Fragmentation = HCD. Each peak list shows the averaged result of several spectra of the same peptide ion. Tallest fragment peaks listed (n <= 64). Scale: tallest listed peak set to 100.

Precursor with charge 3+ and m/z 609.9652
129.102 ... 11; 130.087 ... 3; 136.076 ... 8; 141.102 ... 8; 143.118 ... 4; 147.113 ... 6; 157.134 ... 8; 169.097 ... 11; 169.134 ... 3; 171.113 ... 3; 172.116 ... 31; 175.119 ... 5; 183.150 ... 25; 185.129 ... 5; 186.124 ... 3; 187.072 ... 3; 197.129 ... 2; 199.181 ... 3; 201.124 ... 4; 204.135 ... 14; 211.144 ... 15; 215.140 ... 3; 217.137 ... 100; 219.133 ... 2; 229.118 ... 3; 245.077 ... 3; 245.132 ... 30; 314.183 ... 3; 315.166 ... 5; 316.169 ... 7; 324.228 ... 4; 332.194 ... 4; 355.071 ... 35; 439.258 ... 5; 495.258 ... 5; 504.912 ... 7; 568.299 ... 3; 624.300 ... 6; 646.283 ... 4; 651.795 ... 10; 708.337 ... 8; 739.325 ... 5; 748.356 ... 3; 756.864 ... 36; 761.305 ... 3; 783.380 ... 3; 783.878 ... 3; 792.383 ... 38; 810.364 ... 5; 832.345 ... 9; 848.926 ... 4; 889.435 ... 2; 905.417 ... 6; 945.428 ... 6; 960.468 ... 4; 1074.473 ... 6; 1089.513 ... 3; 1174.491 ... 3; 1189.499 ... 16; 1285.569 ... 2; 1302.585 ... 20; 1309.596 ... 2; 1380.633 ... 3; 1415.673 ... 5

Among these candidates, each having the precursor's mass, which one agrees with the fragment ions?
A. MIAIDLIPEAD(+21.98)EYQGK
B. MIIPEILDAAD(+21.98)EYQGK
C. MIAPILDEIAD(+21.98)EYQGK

Answer: C
Tally of matched b and y ions: 12 for A, 10 for B and 19 for C.

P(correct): 99%
Interpreted peaks:
y1-18	129.102
y1-17	130.087
immonium Y	136.076
int(AP-28)	141.102
y1	147.113
int(IA-28)	157.134
int(AP)	169.097
int(PI-28)	183.150
int(IA)	185.129
y2-18	186.124
int(LD-28)	201.124
y2	204.135
int(PI)	211.144
a2	217.137
int(LD)	229.118
int(DE)	245.077
b2	245.132
y3-18	314.183
y3-17	315.166
b3	316.169
int(PIL)	324.228
y3	332.194
int(PILD)	439.258
y4	495.258
y13^3+	504.912
int(PILDE)	568.299
y5	624.300
y11^2+	651.795
y12^2+	708.337
y13-17^2+	748.356
y13^2+	756.864
y6	761.305
y14-18^2+	783.380
y14-18^2+ isotope	783.878
y14^2+	792.383
y7	832.345
y15^2+	848.926
y8	945.428
y9	1074.473
y10	1189.499
y11-17	1285.569
y11	1302.585
y12	1415.673